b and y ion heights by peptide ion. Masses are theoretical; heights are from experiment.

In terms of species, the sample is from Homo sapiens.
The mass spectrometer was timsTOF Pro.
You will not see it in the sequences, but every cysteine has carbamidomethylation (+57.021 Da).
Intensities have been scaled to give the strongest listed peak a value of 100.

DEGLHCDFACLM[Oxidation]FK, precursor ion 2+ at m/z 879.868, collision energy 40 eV
- peak 245.077 / 47 <b2>
- peak 294.181 / 49 <y2>
- peak 302.098 / 39 <b3>
- peak 415.182 / 53 <b4>
- peak 441.217 / 96 <y3>
- peak 552.241 / 100 <b5>
- peak 554.301 / 23 <y4>
- peak 712.272 / 19 <b6>
- peak 714.331 / 49 <y5>
- peak 785.368 / 8 <y6>
- peak 827.299 / 19 <b7>
- peak 932.437 / 36 <y7>
- peak 974.367 / 40 <b8>
- peak 1045.404 / 27 <b9>
- peak 1207.495 / 28 <y9>
- peak 1344.553 / 19 <y10>
- peak 1465.554 / 19 <b12>

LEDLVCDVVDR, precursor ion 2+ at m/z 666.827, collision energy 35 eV
- peak 243.134 / 28 <b2>
- peak 290.146 / 20 <y2>
- peak 358.161 / 100 <b3>
- peak 389.214 / 29 <y3>
- peak 471.245 / 25 <b4>
- peak 488.283 / 46 <y4>
- peak 570.313 / 28 <b5>
- peak 603.310 / 32 <y5>
- peak 763.340 / 64 <y6>
- peak 845.371 / 13 <b7>
- peak 862.409 / 45 <y7>
- peak 944.439 / 5 <b8>
- peak 975.493 / 28 <y8>
- peak 1090.520 / 36 <y9>
- peak 1219.562 / 7 <y10>

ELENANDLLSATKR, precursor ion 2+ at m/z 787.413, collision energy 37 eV
- peak 243.134 / 38 <b2>
- peak 372.177 / 36 <b3>
- peak 404.262 / 58 <y3>
- peak 475.299 / 32 <y4>
- peak 486.219 / 22 <b4>
- peak 557.257 / 31 <b5>
- peak 562.331 / 100 <y5>
- peak 675.415 / 96 <y6>
- peak 786.326 / 32 <b7>
- peak 788.499 / 51 <y7>
- peak 899.411 / 14 <b8>
- peak 903.526 / 27 <y8>
- peak 1017.569 / 29 <y9>
- peak 1088.606 / 34 <y10>
- peak 1202.649 / 40 <y11>
- peak 1331.691 / 22 <y12>

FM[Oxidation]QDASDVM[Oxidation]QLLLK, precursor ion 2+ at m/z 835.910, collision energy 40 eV
- peak 260.197 / 13 <y2>
- peak 295.111 / 95 <b2>
- peak 373.281 / 27 <y3>
- peak 423.170 / 47 <b3>
- peak 486.365 / 18 <y4>
- peak 538.197 / 100 <b4>
- peak 609.234 / 47 <b5>
- peak 614.424 / 26 <y5>
- peak 696.266 / 15 <b6>
- peak 761.459 / 10 <y6>
- peak 811.293 / 28 <b7>
- peak 860.527 / 50 <y7>
- peak 975.554 / 18 <y8>
- peak 1057.396 / 6 <b9>
- peak 1062.586 / 34 <y9>
- peak 1133.623 / 22 <y10>
- peak 1185.455 / 5 <b10>
- peak 1248.650 / 32 <y11>
- peak 1298.539 / 15 <b11>
- peak 1376.709 / 45 <y12>
- peak 1411.623 / 7 <b12>
- peak 1524.707 / 6 <b13>